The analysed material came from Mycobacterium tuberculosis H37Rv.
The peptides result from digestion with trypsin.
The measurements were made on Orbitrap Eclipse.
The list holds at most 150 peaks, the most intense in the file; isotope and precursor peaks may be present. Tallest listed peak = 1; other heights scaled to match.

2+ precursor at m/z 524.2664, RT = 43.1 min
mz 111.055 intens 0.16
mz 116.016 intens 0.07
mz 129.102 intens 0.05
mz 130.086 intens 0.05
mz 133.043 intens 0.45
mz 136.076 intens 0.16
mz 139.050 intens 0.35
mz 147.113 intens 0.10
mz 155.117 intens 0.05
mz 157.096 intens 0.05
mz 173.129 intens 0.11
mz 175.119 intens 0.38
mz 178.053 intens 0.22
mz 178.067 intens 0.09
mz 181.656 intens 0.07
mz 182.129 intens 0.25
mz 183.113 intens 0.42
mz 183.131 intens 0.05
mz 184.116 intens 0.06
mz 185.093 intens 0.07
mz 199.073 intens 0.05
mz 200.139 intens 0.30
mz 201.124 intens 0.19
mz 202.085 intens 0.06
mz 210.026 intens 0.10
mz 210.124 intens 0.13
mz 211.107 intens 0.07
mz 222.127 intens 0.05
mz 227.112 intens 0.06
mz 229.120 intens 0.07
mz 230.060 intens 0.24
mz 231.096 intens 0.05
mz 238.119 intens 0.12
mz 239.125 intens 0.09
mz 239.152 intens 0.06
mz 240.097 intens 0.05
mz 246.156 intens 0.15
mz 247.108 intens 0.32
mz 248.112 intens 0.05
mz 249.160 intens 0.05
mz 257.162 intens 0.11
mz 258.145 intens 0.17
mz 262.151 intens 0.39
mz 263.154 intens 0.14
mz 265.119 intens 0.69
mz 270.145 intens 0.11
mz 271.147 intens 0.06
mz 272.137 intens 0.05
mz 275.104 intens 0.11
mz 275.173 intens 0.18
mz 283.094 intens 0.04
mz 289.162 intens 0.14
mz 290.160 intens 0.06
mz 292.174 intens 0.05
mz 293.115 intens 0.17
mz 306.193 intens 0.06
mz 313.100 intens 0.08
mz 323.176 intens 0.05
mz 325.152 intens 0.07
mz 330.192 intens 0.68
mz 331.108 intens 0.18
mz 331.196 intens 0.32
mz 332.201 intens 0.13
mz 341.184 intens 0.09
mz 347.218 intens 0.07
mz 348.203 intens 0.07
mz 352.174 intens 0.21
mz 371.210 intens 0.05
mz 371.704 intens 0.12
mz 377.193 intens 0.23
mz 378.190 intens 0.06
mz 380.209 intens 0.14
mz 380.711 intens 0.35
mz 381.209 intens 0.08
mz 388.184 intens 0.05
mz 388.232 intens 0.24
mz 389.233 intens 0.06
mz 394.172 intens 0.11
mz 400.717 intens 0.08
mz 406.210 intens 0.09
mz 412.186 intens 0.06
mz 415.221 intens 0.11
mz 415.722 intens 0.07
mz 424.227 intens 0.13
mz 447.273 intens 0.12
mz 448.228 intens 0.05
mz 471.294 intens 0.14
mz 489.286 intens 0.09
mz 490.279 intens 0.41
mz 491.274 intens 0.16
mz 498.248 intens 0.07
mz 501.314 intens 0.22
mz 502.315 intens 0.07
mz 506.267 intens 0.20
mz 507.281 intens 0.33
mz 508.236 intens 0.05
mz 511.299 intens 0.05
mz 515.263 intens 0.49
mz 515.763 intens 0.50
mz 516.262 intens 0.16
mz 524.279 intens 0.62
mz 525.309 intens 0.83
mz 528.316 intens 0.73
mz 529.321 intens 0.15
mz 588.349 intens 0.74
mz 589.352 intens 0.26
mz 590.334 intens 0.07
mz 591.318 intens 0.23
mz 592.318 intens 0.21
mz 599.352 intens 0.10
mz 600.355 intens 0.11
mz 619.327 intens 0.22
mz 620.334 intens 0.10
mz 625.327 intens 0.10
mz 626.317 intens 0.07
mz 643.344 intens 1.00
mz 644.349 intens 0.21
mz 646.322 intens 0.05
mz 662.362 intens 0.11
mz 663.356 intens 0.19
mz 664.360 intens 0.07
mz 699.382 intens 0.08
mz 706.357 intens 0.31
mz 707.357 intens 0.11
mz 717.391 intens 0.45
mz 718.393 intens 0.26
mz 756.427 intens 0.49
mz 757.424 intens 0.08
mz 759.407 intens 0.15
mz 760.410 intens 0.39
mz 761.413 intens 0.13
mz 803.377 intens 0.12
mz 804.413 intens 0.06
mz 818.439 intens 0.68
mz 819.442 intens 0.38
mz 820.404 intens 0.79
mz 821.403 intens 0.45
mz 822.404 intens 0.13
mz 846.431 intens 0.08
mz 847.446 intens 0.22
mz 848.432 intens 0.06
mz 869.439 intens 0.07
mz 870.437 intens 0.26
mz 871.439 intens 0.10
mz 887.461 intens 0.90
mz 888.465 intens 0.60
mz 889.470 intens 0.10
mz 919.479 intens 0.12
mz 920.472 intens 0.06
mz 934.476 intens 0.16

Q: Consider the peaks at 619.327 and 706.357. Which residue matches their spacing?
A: The two peaks differ by 87.030; this matches serine (S), residue mass 87.032.

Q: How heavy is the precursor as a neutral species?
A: With 1.00728 as the proton mass, (m/z − 1.00728) × 2 = 1046.518 Da.

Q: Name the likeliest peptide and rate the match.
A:
1. QVNSELMAR - 0.99

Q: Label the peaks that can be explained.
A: 820.404 y7+ | 515.763 parent-NH3++ | 515.263 parent-H2O++ | 821.403 y7+ isotope | 490.279 y4+ | 175.119 y1+ | 706.357 y6+ | 200.139 a2+ | 377.193 y3+ | 619.327 y5+ | 516.262 parent-NH3++ isotope | 246.156 y2+ | 210.124 b2-H2O+ | 822.404 y7+ 2nd isotope | 803.377 y7-NH3+ | 919.479 y8+ | 707.357 y6+ isotope | 620.334 y5+ isotope | 211.107 b2-NH3+ | 325.152 b3-NH3+ | 412.186 b4-NH3+